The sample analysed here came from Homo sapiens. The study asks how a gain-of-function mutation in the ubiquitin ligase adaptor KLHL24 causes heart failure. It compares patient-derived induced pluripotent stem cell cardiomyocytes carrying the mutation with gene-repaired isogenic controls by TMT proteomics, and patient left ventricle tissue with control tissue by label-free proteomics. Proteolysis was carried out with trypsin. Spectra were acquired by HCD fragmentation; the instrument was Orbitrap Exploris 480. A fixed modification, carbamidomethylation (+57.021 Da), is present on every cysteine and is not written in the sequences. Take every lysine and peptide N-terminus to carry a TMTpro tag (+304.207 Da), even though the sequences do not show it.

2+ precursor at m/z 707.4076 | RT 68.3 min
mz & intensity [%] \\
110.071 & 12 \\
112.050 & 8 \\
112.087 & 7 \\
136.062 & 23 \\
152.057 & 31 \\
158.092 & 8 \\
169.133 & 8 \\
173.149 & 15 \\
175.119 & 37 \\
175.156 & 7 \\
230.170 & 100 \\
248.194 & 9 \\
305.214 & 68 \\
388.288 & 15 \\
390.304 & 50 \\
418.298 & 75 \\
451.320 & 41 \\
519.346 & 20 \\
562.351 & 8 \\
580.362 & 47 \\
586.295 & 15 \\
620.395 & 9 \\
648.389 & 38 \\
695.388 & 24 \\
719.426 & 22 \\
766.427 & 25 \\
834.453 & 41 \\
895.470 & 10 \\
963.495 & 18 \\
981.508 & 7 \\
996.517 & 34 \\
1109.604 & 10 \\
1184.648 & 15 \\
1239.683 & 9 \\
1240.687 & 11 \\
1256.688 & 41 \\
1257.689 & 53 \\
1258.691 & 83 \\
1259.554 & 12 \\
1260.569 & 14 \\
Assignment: ITEADEK (confidence 99%)
Elemental formula: C49[13C]14H106N10[15N]4O21; Calculated monoisotopic mass: 1412.8008 Da; Error: -0.1 ppm; Intensity explained: 49%; Bond coverage: 6 of 6; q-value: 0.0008; Taxon: Homo sapiens; Measured neutral mass: 1412.801 Da; Order not fixed by the main ion series: none
Fragment ions: 305.21 cleaved tag | 390.30 a1 | 418.30 b1 | 451.32 y1 | 519.35 b2 | 562.35 y2-H2O | 580.36 y2 | 620.40 a3 | 648.39 b3 | 695.39 y3 | 719.43 b4 | 766.43 y4 | 834.45 b5 | 895.47 y5 | 963.50 b6 | 996.52 y6